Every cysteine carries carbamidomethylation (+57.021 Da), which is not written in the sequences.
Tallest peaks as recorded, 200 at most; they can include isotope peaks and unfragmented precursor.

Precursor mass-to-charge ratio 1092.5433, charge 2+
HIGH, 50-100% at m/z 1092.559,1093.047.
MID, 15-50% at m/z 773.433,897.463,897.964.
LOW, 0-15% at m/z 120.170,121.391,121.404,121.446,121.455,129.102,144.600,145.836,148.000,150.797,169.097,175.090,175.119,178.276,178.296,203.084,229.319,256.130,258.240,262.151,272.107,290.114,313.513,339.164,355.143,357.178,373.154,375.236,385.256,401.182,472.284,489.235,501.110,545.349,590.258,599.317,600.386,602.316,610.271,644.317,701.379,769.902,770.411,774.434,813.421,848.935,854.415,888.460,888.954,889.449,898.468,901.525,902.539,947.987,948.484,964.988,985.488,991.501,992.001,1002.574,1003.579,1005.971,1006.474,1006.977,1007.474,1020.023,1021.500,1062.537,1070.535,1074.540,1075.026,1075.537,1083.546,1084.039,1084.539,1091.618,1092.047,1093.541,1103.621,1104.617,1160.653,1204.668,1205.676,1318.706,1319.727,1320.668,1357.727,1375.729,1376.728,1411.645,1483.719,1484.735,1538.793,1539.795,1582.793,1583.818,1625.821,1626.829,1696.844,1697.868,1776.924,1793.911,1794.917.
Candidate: MASTPASYGNTTTKPMGLLSR
Confidence: near certain, 99%
Modified residues: none
Formula: C92H154N26O31S2
Theoretical neutral mass: 2183.0715 Da
Precursor mass error: +0.3 ppm
Cleavages seen: 16 of 20
Source protein: Sec1 family domain-containing protein 1 (Scfd1, Q8BRF7)
Position in protein: 499-519
Organism: Mus musculus
Measured neutral mass: 2183.072 Da
Peak labels:
169.097 int(PA)
175.090 a2
175.119 y1
203.084 b2
256.130 int(PAS)
262.151 y2
272.107 b3-H2O
290.114 b3
357.178 int(ASTP)
373.154 b4-H2O
375.236 y3
590.258 int(PASYGN)
599.317 int(PMGLLS)
769.902 y14++
770.411 y14++ isotope
773.433 y7
774.434 y7 isotope
813.421 y15++
848.935 y16++
888.460 y17-H2O++
888.954 y17-H2O++ isotope
889.449 y17-H2O++ 2nd isotope
897.463 y17++
897.964 y17++ isotope
898.468 y17++ 2nd isotope
901.525 y8
947.987 y18++
948.484 y18++ isotope
991.501 y19++
992.001 y19++ isotope
1002.574 y9
1003.579 y9 isotope
1083.546 parent-H2O++
1084.039 parent-NH3++
1084.539 parent-NH3++ isotope
1103.621 y10
1104.617 y10 isotope
1204.668 y11
1205.676 y11 isotope
1318.706 y12
1357.727 y13-H2O
1375.729 y13
1376.728 y13 isotope
1411.645 b14
1538.793 y14
1539.795 y14 isotope
1625.821 y15
1626.829 y15 isotope
1696.844 y16
1793.911 y17
1794.917 y17 isotope

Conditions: Organism(s): Mus musculus. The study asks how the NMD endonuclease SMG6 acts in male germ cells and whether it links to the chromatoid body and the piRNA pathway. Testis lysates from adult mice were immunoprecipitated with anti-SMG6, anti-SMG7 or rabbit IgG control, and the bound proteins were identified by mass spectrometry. Sample conditions: material: chromatoid body from testis; genotype: Smg6 germ-cell conditional knockout (Ngn3-Cre); extract: DDX4 immunoprecipitation (chromatoid body isolation). Digest: trypsin. The measurements used LTQ Orbitrap Elite as the mass spectrometer and HCD for fragmentation.